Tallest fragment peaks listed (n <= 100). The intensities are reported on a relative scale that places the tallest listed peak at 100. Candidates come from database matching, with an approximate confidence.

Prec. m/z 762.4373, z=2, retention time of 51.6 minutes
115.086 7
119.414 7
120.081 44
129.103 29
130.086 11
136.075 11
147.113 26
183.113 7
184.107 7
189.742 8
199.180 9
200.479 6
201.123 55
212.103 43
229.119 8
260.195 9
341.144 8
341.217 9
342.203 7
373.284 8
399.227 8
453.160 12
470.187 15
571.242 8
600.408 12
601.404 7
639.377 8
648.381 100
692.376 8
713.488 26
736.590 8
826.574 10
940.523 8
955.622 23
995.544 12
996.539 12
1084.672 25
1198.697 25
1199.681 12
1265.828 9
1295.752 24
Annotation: y1 at 147.113, y2 at 260.195, y3 at 373.284, y5 at 600.408, y6 at 713.488, y7 at 826.574, y8 at 955.622, y9 at 1084.672, y10 at 1198.697, y11 at 1295.752, y11²⁺ at 648.381, b2 at 229.119, y1-H2O at 129.103, y1-NH3 at 130.086, y11-H2O²⁺ at 639.377, a2 at 201.123, internal-PN-CO at 184.107, internal-PN at 212.103, internal-PNE at 341.144, internal-LIN at 341.217, internal-PNEE at 470.187
Suggested sequence: EVPNEELINLLLK
Match probability: 0.99
Also possible: -
Modifications: none
Formula: C69H118N16O22
Theoretical neutral mass: 1522.8607 Da
Precursor mass error: -0.4 ppm
Matched intensity: 70%

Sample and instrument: The sample was taken from Homo sapiens. Sample details: run type: fraction series; strain: Hep3B; material: cells; health: hepatocellular carcinoma; method: Q Exactive, data-dependent LC-MS/MS; fraction: fraction 10. Dissociation method: HCD.